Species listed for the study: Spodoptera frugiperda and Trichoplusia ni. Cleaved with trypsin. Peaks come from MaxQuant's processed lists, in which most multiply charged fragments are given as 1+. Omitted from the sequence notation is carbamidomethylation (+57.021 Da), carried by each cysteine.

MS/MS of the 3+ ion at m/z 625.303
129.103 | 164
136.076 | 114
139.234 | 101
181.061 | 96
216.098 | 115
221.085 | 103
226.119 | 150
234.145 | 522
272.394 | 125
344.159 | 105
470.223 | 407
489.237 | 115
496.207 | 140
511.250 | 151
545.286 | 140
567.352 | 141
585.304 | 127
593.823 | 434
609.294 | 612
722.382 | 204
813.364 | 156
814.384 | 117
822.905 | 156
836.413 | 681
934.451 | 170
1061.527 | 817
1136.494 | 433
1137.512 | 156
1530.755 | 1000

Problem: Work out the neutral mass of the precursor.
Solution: 1872.887 Da; that is (m/z − 1.00728) times 3.

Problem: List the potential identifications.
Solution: {"AGTNPDKEPQNLLM(+15.99)DSK": 0.99}

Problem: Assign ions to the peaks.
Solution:
| m/z | ion |
|---|---|
| 1530.755 | y13 |
| 1061.527 | y9 |
| 836.413 | y7 |
| 609.294 | y5 |
| 234.145 | y2 |
| 470.223 | int(PDKE) |
| 722.382 | y6 |
| 129.103 | y1-H2O |
| 822.905 | y14^2 |
| 813.364 | b8 |
| 226.119 | int(PQ) |
| 496.207 | y4 |
| 814.384 | y14-NH3^2 |
| 489.237 | int(LLM(+15.99)D) |
| 216.098 | int(TN) |
| 344.159 | b4 |

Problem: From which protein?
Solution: Unconventional myosin-Va isoform X1 (LOC113499869, A0A7E5W6V9, Trichoplusia ni), residues 1773 to 1789.